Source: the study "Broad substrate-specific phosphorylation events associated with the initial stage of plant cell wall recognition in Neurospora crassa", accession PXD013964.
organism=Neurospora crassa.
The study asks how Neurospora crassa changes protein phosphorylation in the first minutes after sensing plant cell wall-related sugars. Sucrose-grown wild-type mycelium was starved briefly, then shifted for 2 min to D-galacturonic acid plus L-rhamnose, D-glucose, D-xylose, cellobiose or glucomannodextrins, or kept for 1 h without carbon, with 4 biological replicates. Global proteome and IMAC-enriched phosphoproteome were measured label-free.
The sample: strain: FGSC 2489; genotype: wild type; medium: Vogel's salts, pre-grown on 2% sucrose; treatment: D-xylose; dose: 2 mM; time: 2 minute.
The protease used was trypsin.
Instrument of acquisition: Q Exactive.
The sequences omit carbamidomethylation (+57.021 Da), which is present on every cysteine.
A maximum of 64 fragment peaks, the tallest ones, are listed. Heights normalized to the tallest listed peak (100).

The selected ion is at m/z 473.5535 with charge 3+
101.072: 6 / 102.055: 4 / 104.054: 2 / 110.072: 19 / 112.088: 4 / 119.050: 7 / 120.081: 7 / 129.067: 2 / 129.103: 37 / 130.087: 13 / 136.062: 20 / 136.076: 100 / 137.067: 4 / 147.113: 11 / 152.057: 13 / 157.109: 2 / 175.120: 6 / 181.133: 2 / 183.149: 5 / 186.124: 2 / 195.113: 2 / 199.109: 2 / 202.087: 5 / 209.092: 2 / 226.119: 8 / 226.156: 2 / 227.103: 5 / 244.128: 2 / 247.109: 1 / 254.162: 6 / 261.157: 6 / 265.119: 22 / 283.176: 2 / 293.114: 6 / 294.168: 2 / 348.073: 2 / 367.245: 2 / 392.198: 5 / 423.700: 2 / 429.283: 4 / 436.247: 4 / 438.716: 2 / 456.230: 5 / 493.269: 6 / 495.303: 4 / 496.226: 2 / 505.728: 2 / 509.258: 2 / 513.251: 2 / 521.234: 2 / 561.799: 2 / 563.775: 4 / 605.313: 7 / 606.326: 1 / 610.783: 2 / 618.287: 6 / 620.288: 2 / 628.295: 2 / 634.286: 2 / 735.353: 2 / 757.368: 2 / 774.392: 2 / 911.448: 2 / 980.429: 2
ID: YETNHRPEMNK - confident, 99%
Calculated mass: 1417.6408 Da | Matched intensity: 66% | Bond coverage: 10 of 10 | Species: Neurospora crassa | Precursor neutral mass: 1417.639 Da | Residues whose order the peaks leave open: none
Interpreted peaks: 147.113 (y1), 261.157 (y2), 392.198 (y3), 521.234 (y4), 618.287 (y5), 774.392 (y6), 911.448 (y7), 456.230 (y7++), 513.251 (y8++), 563.775 (y9++), 628.295 (y10++), 293.114 (b2), 129.103 (y1-H2O), 130.087 (y1-NH3), 244.128 (y2-NH3), 757.368 (y6-NH3), 505.728 (b8-NH3++), 265.119 (a2), 199.109 (internal PE-CO), 209.092 (internal PE-H2O), 227.103 (internal PE), 254.162 (internal RP), 294.168 (internal HR), 509.258 (internal TNHR), 102.055 (imm E), 104.054 (imm M), 110.072 (imm H), 112.088 (imm R-NH3), 136.076 (imm Y)